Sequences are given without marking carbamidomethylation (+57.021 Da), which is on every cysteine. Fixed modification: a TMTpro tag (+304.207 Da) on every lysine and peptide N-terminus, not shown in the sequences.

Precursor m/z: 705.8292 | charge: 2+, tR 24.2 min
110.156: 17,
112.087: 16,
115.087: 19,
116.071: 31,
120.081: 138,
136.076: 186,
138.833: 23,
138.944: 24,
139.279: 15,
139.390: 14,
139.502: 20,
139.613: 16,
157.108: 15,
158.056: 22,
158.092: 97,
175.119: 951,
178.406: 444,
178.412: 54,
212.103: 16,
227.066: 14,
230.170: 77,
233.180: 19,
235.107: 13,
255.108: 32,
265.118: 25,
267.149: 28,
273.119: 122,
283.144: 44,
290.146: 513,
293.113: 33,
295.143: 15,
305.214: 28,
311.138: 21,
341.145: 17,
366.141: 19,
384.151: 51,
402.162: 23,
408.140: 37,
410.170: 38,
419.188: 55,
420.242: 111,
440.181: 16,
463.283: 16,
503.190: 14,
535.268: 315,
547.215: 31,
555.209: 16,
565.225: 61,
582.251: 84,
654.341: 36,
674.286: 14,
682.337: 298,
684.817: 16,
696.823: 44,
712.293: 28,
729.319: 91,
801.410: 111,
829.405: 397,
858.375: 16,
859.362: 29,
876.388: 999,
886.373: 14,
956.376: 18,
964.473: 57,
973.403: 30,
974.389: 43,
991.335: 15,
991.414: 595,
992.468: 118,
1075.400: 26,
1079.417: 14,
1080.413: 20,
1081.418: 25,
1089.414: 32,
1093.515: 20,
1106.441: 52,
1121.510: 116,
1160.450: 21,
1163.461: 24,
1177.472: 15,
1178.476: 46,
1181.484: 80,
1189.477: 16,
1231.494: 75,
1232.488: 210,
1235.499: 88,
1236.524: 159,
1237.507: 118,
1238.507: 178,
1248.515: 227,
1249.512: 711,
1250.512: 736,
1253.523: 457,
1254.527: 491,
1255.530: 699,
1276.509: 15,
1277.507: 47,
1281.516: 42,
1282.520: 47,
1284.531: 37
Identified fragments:
| m/z | ion |
|---|---|
| 175.119 | y1 |
| 290.146 | y2 |
| 419.188 | y3 |
| 582.251 | y4 |
| 729.319 | y5 |
| 876.388 | y6 |
| 991.414 | y7 |
| 420.242 | b1 |
| 535.268 | b2 |
| 682.337 | b3 |
| 829.405 | b4 |
| 992.468 | b5 |
| 1121.510 | b6 |
| 157.108 | y1-18 |
| 158.092 | y1-17 |
| 273.119 | y2-17 |
| 402.162 | y3-17 |
| 565.225 | y4-17 |
| 712.293 | y5-17 |
| 858.375 | y6-18 |
| 859.362 | y6-17 |
| 973.403 | y7-18 |
| 974.389 | y7-17 |
| 654.341 | a3 |
| 801.410 | a4 |
| 964.473 | a5 |
| 1093.515 | a6 |
| 696.823 | prec-18^2 |
| 265.118 | internal-YE-28 |
| 267.149 | internal-FF-28 |
| 283.144 | internal-FY-28 |
| 293.113 | internal-YE |
| 295.143 | internal-FF |
| 311.138 | internal-FY |
| 408.140 | internal-YED |
| 410.170 | internal-DFF |
| 440.181 | internal-FYE |
| 555.209 | internal-FYED |
| 112.087 | Imm-R-17 |
| 120.081 | Imm-F |
| 136.076 | Imm-Y |
| 305.214 | intact tag |
Putative IDs:
1) DDFFYEDR | confident
Mods: only the fixed ones | Molecular formula: C58[13C]7H88N12[15N]2O21 | Calculated mass: 1409.6424 Da | Mass error: +1.0 ppm | Bond coverage: 7 of 7 | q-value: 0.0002 | Measured neutral mass: 1409.644 Da

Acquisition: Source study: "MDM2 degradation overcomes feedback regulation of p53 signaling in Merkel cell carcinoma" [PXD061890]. Sample source (organism): Homo sapiens. The protease used was trypsin. Instrument: Orbitrap Fusion Lumos; fragmentation: HCD.